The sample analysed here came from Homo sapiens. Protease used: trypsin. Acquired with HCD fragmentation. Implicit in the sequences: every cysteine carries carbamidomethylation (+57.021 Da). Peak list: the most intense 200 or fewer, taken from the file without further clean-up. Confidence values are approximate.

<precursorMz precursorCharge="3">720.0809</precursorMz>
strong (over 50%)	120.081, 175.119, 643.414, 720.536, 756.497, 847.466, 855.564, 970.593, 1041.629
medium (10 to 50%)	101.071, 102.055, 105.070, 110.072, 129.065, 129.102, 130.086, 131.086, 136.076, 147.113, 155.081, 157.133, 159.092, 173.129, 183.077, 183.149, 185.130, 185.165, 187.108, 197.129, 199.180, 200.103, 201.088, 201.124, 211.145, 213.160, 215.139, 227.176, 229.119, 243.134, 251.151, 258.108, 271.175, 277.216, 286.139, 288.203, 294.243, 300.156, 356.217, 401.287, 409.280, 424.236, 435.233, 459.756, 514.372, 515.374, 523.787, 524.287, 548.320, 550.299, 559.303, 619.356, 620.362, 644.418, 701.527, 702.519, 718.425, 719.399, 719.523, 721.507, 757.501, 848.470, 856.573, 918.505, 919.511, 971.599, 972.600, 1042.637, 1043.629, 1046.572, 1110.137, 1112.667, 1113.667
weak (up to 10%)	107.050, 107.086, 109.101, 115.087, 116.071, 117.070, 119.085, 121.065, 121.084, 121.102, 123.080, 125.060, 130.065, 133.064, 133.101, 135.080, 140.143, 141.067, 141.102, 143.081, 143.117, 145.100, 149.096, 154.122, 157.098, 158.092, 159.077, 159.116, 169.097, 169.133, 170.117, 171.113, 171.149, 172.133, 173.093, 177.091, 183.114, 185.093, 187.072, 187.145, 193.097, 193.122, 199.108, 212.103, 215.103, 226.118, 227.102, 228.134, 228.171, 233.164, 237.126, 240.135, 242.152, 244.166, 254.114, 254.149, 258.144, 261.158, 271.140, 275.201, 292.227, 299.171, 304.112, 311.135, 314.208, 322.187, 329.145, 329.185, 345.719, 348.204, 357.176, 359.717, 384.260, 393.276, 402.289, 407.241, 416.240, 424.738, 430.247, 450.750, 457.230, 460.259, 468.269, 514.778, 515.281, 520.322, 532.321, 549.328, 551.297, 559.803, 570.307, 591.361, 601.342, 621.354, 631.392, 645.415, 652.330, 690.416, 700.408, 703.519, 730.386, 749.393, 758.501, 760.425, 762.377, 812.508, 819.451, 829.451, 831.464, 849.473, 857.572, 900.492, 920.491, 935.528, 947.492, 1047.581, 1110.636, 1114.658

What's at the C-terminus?
R (arginine).

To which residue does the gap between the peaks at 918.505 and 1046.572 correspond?
Subtraction gives 128.067, which matches the residue mass of glutamine (Q) (128.059).

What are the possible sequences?
SPLHLAVEAQAADVLELLLR (0.99)

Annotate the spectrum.
101.071 (imm Q); 102.055 (imm E); 110.072 (imm H); 115.087 (internal AA-CO); 143.081 (internal AA); 143.117 (internal AV-CO); 157.098 (a_2); 157.133 (internal LA-CO); 158.092 (y_1-NH3); 159.077 (internal AD-CO); 171.113 (internal AV); 173.093 (internal EA-CO); 175.119 (y_1); 183.077 (internal EA-H2O); 183.149 (internal PL-CO); 185.093 (b_2); 185.130 (internal LA); 185.165 (internal VL-CO); 187.072 (internal AD); 187.108 (internal DV-CO); 199.180 (internal LL-CO); 200.103 (internal AQ); 201.088 (internal EA); 201.124 (internal VE-CO); 211.145 (internal PL); 213.160 (internal VL); 215.103 (internal DV); 215.139 (internal LE-CO); 227.176 (internal LL); 229.119 (internal VE); 243.134 (internal LE); 251.151 (internal LH); 258.108 (internal AAD); 271.140 (internal AQA); 271.175 (y_2-NH3); 286.139 (internal ADV); 288.203 (y_2); 300.156 (internal AVE); 311.135 (internal EAQ-H2O); 322.187 (internal HLA); 329.145 (internal EAQ); 348.204 (internal PLH); 356.217 (internal LEL); 357.176 (internal AADV); 359.717 (b_7 2+); 384.260 (y_3-NH3); 401.287 (y_3); 402.289 (y_3 M+1); 407.241 (a_4); 424.236 (b_8 2+); 424.738 (b_8 2+ M+1); 435.233 (b_4); 450.750 (b_9-H2O 2+); 457.230 (internal DVLE); 459.756 (b_9 2+); 460.259 (b_9 2+ M+1); 514.372 (y_4); 514.778 (b_10-H2O 2+); 515.281 (b_10-H2O 2+ M+1); 515.374 (y_4 M+1); 520.322 (a_5); 523.787 (b_10 2+); 524.287 (b_10 2+ M+1); 532.321 (internal PLHLA); 548.320 (b_5); 549.328 (b_5 M+1); 550.299 (b_11-H2O 2+); 559.303 (b_11 2+); 559.803 (b_11 2+ M+1); 591.361 (a_6); 601.342 (b_6-H2O); 619.356 (b_6); 620.362 (b_6 M+1); 631.392 (internal PLHLAV); 643.414 (y_5); 644.418 (y_5 M+1); 645.415 (y_5 M+2); 652.330 (b_13 2+); 700.408 (b_7-H2O); 718.425 (b_7); 756.497 (y_6); 757.501 (y_6 M+1); 758.501 (y_6 M+2); 829.451 (b_8-H2O); 847.466 (b_8); 848.470 (b_8 M+1); 849.473 (b_8 M+2); 855.564 (y_7); 856.573 (y_7 M+1); 857.572 (y_7 M+2); 900.492 (b_9-H2O); 918.505 (b_9); 919.511 (b_9 M+1); 970.593 (y_8); 971.599 (y_8 M+1); 972.600 (y_8 M+2); 1041.629 (y_9); 1042.637 (y_9 M+1); 1046.572 (b_10); 1047.581 (b_10 M+1); 1112.667 (y_10); 1113.667 (y_10 M+1)

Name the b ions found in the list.
b2, b4, b5, b6, b7, b8, b9, b10, b11 and b13.

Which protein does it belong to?
NF-kappa-B inhibitor beta (NFKBIB, Q15653), residues 243 to 262.